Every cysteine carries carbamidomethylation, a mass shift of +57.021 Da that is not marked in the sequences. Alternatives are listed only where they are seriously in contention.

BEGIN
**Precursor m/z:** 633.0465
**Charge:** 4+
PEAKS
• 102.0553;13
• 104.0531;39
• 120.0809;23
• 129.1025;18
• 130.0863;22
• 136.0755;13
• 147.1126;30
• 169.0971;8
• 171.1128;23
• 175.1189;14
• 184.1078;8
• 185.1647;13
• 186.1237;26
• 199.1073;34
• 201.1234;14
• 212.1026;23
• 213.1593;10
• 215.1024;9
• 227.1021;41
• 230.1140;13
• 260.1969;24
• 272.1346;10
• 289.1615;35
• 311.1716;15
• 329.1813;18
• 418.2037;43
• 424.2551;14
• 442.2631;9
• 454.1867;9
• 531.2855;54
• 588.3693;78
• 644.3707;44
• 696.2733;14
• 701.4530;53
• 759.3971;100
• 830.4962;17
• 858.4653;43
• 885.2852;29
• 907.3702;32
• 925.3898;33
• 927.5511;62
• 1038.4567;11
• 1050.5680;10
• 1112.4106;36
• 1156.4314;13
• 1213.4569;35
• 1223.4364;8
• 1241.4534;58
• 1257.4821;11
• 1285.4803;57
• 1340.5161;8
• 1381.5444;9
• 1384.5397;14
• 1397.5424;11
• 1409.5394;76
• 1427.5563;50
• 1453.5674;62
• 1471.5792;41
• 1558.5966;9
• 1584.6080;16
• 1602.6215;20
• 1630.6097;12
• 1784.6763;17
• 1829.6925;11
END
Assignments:
147.11 y1 +K
260.20 y2 +I
588.37 y6
701.45 y7 +L
830.50 y8 +E
927.55 y9 +P
199.11 b2 +TP
1156.43 b11
1285.48 b12 +E
1384.54 b13 +V
1471.58 b14 +S
1602.62 b15 +M
129.10 y1-18
130.09 y1-17
1453.57 b14-18
1584.61 b15-18
171.11 a2
1257.48 a12
212.10 internal-GAT-18
230.11 internal-GAT
329.18 internal-GATV
102.06 E immonium
104.05 M immonium
120.08 F immonium
Best hit: TPMGGFQGDLNEVSMPELGATVIK plus a calcium ion in place of two protons (+37.947 Da), site not determined (0.40)

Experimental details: Digest: trypsin. The instrument used was Q Exactive. Peaks come from MaxQuant's processed lists, in which most multiply charged fragments are given as 1+.